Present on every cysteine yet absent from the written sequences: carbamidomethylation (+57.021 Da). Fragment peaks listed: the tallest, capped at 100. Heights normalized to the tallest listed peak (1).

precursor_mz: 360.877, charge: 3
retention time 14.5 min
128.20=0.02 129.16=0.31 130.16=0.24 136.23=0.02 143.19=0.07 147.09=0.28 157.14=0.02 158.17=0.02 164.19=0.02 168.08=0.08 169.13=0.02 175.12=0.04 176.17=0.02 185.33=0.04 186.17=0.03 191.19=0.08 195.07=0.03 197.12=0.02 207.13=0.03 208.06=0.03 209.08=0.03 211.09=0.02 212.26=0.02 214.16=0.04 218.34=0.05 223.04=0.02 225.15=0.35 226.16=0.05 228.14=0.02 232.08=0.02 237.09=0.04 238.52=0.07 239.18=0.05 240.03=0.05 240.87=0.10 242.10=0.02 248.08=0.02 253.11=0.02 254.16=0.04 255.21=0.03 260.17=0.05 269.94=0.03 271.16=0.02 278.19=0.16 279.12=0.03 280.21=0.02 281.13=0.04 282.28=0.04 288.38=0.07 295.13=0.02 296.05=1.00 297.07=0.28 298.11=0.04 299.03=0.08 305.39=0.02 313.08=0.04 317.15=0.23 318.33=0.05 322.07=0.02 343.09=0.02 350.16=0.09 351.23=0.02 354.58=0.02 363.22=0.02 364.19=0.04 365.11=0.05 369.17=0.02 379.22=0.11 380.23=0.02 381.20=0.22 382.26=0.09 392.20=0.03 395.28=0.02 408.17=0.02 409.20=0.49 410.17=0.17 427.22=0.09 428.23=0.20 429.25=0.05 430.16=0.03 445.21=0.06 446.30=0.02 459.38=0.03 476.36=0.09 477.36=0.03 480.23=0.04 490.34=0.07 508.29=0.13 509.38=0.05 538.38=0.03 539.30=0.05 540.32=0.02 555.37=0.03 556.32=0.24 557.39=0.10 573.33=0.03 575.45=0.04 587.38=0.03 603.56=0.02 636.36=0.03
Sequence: SHAIVQQGLK - 99%
PTMs: none
Monoisotopic mass: 1079.6087 Da
Explained intensity: 56%
Bond coverage: 8 of 9
Precursor neutral mass: 1079.609 Da
Stretches of unproven order: S1-H2
Peak identities: 296.05 [b3], 409.20 [b4], 225.15 [b2], 129.16 [y1-H2O], 147.09 [y1], 556.32 [y5-NH3], 317.15 [y3], 381.20 [a4], 428.23 [y4-NH3], 410.17 [b4+i], 278.19 [b3-H2O or y5-H2O^2], 508.29 [b5], 557.39 [y5-NH3+i], 427.22 [y4-H2O], 445.21 [y4], 429.25 [y4-NH3+i], 509.38 [b5+i], 260.17 [y2], 573.33 [y5], 636.36 [b6], 197.12 [a2], 446.30 [y4+i]

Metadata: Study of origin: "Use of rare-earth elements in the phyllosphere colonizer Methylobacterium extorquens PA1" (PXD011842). The sample material stems from Methylorubrum extorquens PA1. Experimental condition: strain: PA1; material: bacterial cells. The proteins had been digested by trypsin. MS instrument: Orbitrap Fusion | fragmentation: HCD. Fragment tolerance: 0.5 m/z.